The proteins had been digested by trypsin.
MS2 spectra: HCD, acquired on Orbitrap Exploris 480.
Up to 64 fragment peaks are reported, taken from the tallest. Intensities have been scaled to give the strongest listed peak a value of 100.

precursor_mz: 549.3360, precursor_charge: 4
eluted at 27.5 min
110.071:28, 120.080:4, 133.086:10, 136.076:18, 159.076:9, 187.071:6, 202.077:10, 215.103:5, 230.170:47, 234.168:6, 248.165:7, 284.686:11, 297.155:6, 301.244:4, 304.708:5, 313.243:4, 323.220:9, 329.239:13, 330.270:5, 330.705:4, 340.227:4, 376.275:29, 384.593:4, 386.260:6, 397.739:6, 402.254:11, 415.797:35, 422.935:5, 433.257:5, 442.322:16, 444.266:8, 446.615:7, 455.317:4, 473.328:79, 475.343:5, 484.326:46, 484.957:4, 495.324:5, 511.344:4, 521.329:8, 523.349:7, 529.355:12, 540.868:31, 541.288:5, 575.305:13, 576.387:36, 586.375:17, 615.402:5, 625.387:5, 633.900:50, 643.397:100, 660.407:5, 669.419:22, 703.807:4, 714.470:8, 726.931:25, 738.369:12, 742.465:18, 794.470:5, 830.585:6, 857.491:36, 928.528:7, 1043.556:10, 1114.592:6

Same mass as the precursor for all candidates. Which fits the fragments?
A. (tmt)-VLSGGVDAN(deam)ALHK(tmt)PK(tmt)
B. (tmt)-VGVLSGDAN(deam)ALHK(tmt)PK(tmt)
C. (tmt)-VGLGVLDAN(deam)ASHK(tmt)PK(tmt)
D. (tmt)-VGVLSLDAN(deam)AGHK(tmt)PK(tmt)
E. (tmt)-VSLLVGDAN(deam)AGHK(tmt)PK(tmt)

(tmt)-VLSGGVDAN(deam)ALHK(tmt)PK(tmt), option A. Compare the matched b and y ions: 25 for A, 22 for B, 8 for C, 8 for D and 8 for E.

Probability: 99%
Marked peaks: y1 376.275; y2 473.328; y3 830.585; y3(2+) 415.797; y4(2+) 484.326; y4(3+) 323.220; y5(2+) 540.868; y6(2+) 576.387; y6(3+) 384.593; y7(2+) 633.900; y7(3+) 422.935; y8(2+) 669.419; y8(3+) 446.615; y9(2+) 726.931; y9(3+) 484.957; b1 329.239; b2 442.322; b3 529.355; b4 586.375; b5 643.397; b6 742.465; b7 857.491; b8 928.528; b9 1043.556; b10 1114.592; y2-H2O 455.317; b3-H2O 511.344; b5-H2O 625.387; a1 301.244; a5 615.402; a6 714.470; DA-CO internal 159.076; DA internal 187.071; VD internal 215.103; HK(tmt) internal 495.324; imm(H) 110.071; cleaved tag 230.170